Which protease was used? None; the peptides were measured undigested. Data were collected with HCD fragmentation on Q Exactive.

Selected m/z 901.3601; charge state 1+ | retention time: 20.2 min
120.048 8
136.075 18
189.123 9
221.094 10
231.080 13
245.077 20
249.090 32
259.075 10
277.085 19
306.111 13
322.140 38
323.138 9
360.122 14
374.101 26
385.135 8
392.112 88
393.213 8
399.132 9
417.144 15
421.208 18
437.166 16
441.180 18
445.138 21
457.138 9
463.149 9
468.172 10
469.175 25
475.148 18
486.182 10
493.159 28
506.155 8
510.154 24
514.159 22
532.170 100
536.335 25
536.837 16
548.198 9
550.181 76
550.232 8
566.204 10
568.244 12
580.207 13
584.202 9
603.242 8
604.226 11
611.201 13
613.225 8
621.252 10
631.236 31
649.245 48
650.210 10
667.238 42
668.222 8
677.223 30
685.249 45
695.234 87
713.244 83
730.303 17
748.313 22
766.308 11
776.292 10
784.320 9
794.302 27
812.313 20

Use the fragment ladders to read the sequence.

Taking the precursor at m/z 901.3601 with its charge of 1+, we get a neutral mass of 900.353 Da.

b series, read from the N-terminus, beginning at a proton (1.007):
b2 245.077: +244.070 = a gap that may be D + E, or M(+15.99) + P (this step gives no order)
b3 392.112: +147.035 = M(+15.99)
b4 493.159: +101.047 = T
b5 550.181: +57.022 = G
b6 713.244: +163.063 = Y
b7 812.313: +99.069 = V
What is left from the last b ion to MH+ less water: 71.04 = A

Combined: <gap 244.070>M[Oxidation]TGYVA. These steps give only the mass of each gap.

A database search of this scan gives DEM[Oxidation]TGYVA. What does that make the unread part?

244.070 Da is DE, whose residues add up to 244.070.
Peptide mass: 900.353 Da (calculated).

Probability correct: 99%
Marked peaks:
  532.170 b5-H2O
  392.112 b3
  695.234 b6-H2O
  713.244 b6
  550.181 b5
  649.245 b6-CH4SO
  685.249 a6
  322.140 internal TGY
  249.090 internal M[Oxidation]T
  493.159 b4
  794.302 b7-H2O
  469.175 internal M[Oxidation]TGY
  748.313 b7-CH4SO
  812.313 b7
  245.077 b2
  277.085 internal EM[Oxidation]
  475.148 b4-H2O
  136.075 imm. Y
  421.208 internal TGYV
  231.080 internal M[Oxidation]T-H2O
  306.111 internal M[Oxidation]TG
  259.075 internal EM[Oxidation]-H2O
  486.182 b5-CH4SO
  221.094 internal M[Oxidation]T-CO
  189.123 y2
  784.320 a7